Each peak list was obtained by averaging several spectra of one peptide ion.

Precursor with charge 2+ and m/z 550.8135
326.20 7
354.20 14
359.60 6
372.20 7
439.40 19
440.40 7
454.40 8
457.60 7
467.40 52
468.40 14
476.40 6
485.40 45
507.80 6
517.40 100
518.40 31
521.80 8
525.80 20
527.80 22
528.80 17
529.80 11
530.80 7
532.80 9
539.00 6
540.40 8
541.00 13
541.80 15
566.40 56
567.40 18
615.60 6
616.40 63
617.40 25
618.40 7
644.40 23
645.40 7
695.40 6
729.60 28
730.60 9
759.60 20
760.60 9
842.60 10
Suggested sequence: EEIIVEIQK [0.99]
Modified residues: none; Monoisotopic mass: 1099.6125 Da; Matched intensity: 65%; Residues the ladder does not order: E6-K9
Peaks accounted for: y4 517.40, y5 616.40, b5-H2O 566.40, b4-H2O 467.40, b4 485.40, y4+i 518.40, y6 729.60, y5+i 617.40, b5-H2O+i 567.40, precursor-H2O(2+) 541.80, b3-H2O 354.20, b4-H2O+i 468.40, y7 842.60, y6+i 730.60, b3 372.20, b6-H2O 695.40

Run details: Source species: Danio rerio. MS2 fragmentation method: CID. Expect fragment mass errors of up to 0.5 m/z.